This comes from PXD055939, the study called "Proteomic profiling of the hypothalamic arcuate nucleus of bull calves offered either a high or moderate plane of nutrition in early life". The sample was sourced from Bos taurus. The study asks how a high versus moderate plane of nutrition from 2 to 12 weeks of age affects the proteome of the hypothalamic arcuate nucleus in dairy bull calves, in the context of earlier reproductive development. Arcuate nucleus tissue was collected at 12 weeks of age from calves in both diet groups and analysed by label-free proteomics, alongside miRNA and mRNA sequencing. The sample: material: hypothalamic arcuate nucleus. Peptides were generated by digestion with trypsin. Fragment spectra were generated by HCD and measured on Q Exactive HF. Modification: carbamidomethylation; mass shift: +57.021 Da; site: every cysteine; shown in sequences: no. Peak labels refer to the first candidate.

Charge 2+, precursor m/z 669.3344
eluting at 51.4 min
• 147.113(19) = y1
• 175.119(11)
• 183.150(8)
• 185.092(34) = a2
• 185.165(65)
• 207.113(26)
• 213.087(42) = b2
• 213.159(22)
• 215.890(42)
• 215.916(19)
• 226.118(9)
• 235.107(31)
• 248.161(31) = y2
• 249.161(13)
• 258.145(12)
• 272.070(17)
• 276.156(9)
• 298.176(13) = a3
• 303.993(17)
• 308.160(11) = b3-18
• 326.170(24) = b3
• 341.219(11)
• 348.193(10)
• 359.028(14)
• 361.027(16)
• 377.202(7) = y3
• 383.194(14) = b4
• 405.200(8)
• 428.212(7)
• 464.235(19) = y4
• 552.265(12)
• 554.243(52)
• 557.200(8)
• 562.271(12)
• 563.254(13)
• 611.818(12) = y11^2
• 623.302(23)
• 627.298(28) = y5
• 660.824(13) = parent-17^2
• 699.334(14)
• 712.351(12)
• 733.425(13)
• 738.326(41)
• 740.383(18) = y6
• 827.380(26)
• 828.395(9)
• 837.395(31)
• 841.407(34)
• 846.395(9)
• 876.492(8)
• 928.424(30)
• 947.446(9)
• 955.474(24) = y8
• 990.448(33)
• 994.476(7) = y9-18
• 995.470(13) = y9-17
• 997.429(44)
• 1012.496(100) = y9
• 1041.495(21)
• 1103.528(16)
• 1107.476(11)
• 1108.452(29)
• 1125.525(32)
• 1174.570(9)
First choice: DPLGNTIYSETK
Estimated probability: 99%
Modifications: none
Formula: C58H92N14O22
Precursor error: +2.4 ppm
Share of listed intensity explained: 32%
Bonds covered: 10 of 11
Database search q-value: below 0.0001
Precursor neutral mass: 1336.654 Da
Likely interfering peptide: YALYDATYETK [z=2] - 235.107 is b2, 348.193 is b3, 712.351 is y6, 827.380 is y7, 1103.528 is y9, 1174.570 is y10